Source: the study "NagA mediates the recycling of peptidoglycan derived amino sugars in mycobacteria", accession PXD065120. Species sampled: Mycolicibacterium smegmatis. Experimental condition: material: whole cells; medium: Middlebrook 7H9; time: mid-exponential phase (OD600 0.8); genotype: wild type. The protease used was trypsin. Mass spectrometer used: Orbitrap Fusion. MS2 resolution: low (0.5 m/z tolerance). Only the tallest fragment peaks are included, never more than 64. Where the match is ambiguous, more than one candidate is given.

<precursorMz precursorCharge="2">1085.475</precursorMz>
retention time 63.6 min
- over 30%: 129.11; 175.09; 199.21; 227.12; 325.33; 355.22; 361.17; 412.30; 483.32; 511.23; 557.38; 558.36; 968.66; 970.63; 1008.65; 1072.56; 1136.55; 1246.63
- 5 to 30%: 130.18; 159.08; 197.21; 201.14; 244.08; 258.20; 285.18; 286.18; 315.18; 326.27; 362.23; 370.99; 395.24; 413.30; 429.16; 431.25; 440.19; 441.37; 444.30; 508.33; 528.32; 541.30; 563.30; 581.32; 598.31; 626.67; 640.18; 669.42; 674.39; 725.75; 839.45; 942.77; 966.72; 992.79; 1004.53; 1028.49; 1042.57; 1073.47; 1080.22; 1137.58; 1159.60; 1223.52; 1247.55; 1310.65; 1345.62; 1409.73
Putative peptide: DAPEQGVYSSPAEAIM[Oxidation]AM[Oxidation]DR - fairly high, 90%
PTMs: oxidation on M16 and oxidation on M18; Molecular formula: C89H140N24O35S2; Share of listed intensity explained: 19%; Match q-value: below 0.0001; Protein's organism: Mycolicibacterium smegmatis
Assignments: [(159.08, "a2"), (175.09, "y1"), (395.24, "b4-H2O"), (508.33, "y4"), (541.30, "b5"), (581.32, "b6-NH3"), (598.31, "b6"), (669.42, "a7"), (839.45, "y7"), (968.66, "y8"), (992.79, "y18++"), (1136.55, "y10"), (1137.58, "y10 isotope"), (1223.52, "y11"), (1310.65, "y12")]